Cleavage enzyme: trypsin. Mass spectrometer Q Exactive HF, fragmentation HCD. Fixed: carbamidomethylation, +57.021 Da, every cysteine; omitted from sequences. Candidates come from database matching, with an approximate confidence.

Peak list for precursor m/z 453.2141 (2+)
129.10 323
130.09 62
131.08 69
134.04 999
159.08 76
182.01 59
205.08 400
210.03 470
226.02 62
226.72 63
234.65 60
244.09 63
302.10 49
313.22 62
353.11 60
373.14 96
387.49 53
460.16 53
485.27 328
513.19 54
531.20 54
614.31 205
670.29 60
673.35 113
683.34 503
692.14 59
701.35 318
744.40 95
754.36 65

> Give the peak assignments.
131.08 is int(SA-CO), 134.04 is y1, 159.08 is int(SA), 205.08 is y2, 244.09 is int(AGD), 313.22 is b3, 373.14 is int(AGDE), 485.27 is b5, 614.31 is b6, 673.35 is a7, 683.34 is b7-H2O, 701.35 is b7

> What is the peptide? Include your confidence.
KLAGDESAD
How sure: almost certain, 99%